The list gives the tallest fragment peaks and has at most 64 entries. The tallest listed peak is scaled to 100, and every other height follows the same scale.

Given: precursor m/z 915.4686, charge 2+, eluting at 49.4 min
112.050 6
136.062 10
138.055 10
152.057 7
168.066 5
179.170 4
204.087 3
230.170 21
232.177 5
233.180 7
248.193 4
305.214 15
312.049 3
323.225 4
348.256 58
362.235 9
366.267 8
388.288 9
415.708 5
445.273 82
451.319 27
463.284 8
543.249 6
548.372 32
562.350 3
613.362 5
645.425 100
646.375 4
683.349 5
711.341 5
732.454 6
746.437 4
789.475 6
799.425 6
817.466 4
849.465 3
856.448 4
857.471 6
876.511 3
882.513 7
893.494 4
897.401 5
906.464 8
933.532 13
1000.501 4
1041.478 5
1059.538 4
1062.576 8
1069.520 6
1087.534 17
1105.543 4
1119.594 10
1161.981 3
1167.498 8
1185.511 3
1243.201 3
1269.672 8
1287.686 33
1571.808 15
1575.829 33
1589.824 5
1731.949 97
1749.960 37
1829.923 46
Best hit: [TMTpro]-GT[Phospho]PAGEGSGSPPK[TMTpro]
Match confidence: 99%
PTMs: a TMTpro tag on the N-terminus, phosphorylation on T2 and a TMTpro tag on K13 | Chemical formula: C63[13C]14H127N16[15N]4O28P | Source protein: Alpha-adducin (Add1, Q63028) | Precursor neutral mass: 1828.923 Da
Fragment ions:
112.050 6 ?
136.062 10 ?
138.055 10 ?
152.057 7 ?
168.066 5 ?
179.170 4 ?
204.087 3 ?
230.170 21 ?
232.177 5 ?
233.180 7 ?
248.193 4 ?
305.214 15 whole tag
312.049 3 ?
323.225 4 ?
348.256 58 ?
362.235 9 b1+
366.267 8 ?
388.288 9 ?
415.708 5 ?
445.273 82 b2-H3PO4+
451.319 27 y1+
463.284 8 ?
543.249 6 b2+
548.372 32 y2+
562.350 3 ?
613.362 5 b4-H3PO4+
645.425 100 y3+
646.375 4 ?
683.349 5 a4+
711.341 5 b4+
732.454 6 y4+
746.437 4 ?
789.475 6 y5+
799.425 6 b6-H3PO4+
817.466 4 ?
849.465 3 ?
856.448 4 b7-H3PO4+
857.471 6 ?
876.511 3 y6+
882.513 7 ?
893.494 4 ?
897.401 5 b6+
906.464 8 precursor-H2O++
933.532 13 y7+
1000.501 4 b9-H3PO4+
1041.478 5 ?
1059.538 4 ?
1062.576 8 y8+
1069.520 6 ?
1087.534 17 b10-H3PO4+
1105.543 4 ?
1119.594 10 y9+
1161.981 3 ?
1167.498 8 b10-H2O+
1185.511 3 b10+
1243.201 3 ?
1269.672 8 y11-H2O+
1287.686 33 y11+
1571.808 15 ?
1575.829 33 ?
1589.824 5 ?
1731.949 97 ?
1749.960 37 ?
1829.923 46 precursor+

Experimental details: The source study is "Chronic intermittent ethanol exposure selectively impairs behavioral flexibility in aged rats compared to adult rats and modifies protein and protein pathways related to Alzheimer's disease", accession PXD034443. The sample was prepared from Rattus norvegicus. Sample details: material: hippocampus; time: aged (70 weeks old at start); extract: phosphopeptide enrichment; tmt mix: ethanol gavage and water gavage rats; fraction: 5. Protein digestion was performed with trypsin. Acquired on Q Exactive HF.